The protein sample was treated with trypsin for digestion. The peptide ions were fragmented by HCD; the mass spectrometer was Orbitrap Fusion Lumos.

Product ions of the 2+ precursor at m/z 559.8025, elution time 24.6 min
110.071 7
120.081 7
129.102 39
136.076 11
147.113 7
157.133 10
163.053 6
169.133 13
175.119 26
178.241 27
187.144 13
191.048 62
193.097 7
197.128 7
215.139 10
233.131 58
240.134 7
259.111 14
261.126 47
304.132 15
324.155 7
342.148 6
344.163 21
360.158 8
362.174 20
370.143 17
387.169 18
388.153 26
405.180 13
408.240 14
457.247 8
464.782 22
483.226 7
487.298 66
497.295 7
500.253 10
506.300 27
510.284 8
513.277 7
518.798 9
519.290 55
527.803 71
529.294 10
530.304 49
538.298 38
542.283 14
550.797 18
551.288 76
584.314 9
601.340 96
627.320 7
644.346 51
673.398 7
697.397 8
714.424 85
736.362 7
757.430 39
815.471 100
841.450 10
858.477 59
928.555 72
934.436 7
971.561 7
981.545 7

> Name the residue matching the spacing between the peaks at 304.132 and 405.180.
Between the peaks lies a gap of 101.048, matching threonine (T), for which the residue mass is 101.048.

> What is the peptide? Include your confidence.
(+43.01)-M(+15.99)LTINPSKR [very likely]

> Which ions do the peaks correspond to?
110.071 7 unassigned
120.081 7 unassigned
129.102 39 unassigned
136.076 11 unassigned
147.113 7 unassigned
157.133 10 unassigned
163.053 6 a1
169.133 13 unassigned
175.119 26 y1
178.241 27 unassigned
187.144 13 internal LT-CO
191.048 62 b1
193.097 7 unassigned
197.128 7 internal LT-H2O
215.139 10 internal LT
233.131 58 unassigned
240.134 7 b2-CH4SO
259.111 14 unassigned
261.126 47 unassigned
304.132 15 b2
324.155 7 unassigned
342.148 6 unassigned
344.163 21 unassigned
360.158 8 unassigned
362.174 20 unassigned
370.143 17 unassigned
387.169 18 b3-H2O
388.153 26 unassigned
405.180 13 b3
408.240 14 y7++
457.247 8 unassigned
464.782 22 y8++
483.226 7 unassigned
487.298 66 y4
497.295 7 unassigned
500.253 10 b4-H2O
506.300 27 unassigned
510.284 8 unassigned
513.277 7 unassigned
518.798 9 unassigned
519.290 55 unassigned
527.803 71 prec-CH4SO++
529.294 10 unassigned
530.304 49 unassigned
538.298 38 unassigned
542.283 14 unassigned
550.797 18 prec-H2O++
551.288 76 prec-NH3++
584.314 9 y5-NH3
601.340 96 y5
627.320 7 unassigned
644.346 51 unassigned
673.398 7 unassigned
697.397 8 y6-NH3
714.424 85 y6
736.362 7 unassigned
757.430 39 unassigned
815.471 100 y7
841.450 10 unassigned
858.477 59 unassigned
928.555 72 y8
934.436 7 unassigned
971.561 7 unassigned
981.545 7 unassigned

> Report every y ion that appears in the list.
y1, y4, y5, y6, y7 and y8.

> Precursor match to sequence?
That is an error of -0.8 ppm, since the calculated m/z is 559.8030.

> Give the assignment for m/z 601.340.
Identity of m/z 601.340: y5 - the last 5 residues (NPSKR), charge 1+.

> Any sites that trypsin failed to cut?
Cleavage did not occur after K8; the total is 1.